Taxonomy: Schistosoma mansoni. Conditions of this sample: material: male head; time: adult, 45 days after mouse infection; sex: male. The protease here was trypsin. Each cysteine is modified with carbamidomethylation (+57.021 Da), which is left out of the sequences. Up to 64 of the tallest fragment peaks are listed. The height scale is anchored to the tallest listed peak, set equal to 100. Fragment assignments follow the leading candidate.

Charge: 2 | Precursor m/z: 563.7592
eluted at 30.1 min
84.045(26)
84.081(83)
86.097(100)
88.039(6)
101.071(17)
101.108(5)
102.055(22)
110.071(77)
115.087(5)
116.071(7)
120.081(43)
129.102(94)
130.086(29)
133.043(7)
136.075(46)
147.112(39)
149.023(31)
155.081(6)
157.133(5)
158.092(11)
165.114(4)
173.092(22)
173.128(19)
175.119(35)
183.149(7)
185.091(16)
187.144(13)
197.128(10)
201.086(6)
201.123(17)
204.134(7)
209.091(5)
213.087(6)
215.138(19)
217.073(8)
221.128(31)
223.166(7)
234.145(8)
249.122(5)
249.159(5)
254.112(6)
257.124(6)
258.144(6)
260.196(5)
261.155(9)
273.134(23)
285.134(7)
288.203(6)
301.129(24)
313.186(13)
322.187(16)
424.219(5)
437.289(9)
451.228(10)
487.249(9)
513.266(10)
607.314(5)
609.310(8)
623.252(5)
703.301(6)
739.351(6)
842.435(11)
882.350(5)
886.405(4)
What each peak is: 84.081 = immonium K-NH3 | 86.097 = immonium L/I | 88.039 = immonium D | 101.108 = immonium K | 110.071 = immonium H | 129.102 = y1-H2O+ | 130.086 = y1-NH3+ | 136.075 = immonium Y | 147.112 = y1+ | 261.155 = y2+ | 273.134 = a2+ | 301.129 = b2+ | 424.219 = y3+ | 703.301 = b6+
Likeliest peptide: HYSLSDYNK
Assignment confidence: 99%
Mass error: -4.6 ppm | Backbone bonds with an ion: 4 of 8 | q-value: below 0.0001 | Precursor neutral mass: 1125.504 Da